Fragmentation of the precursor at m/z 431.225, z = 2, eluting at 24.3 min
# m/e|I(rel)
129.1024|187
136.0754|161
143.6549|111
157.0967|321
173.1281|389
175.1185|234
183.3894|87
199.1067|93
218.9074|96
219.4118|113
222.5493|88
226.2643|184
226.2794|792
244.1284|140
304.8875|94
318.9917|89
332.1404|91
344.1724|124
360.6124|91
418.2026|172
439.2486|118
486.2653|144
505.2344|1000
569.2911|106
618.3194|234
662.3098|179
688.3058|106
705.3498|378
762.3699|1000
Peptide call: VGSLSGGER
Confidence in the match: confident
Theoretical neutral mass: 860.4352 Da
Observed mass: 860.435 Da
Stretches of unproven order: G6-E8
Fragment annotation:
175.1185	y1+ +R
418.2026	y4+ +GGE
505.2344	y5+ +S
618.3194	y6+ +L
705.3498	y7+ +S
762.3699	y8+ +G
157.0967	b2+ +VG
244.1284	b3+ +S
344.1724	y7-H2O++
129.1024	a2+

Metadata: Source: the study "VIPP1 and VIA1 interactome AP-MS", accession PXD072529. Species in the dataset: Synechocystis sp. PCC 6803 and Chlamydomonas reinhardtii. Sample conditions: extract: co-immunoprecipitation eluate, in-gel trypsin digest. Digestion of the proteins employed trypsin. Spectra were acquired by HCD fragmentation.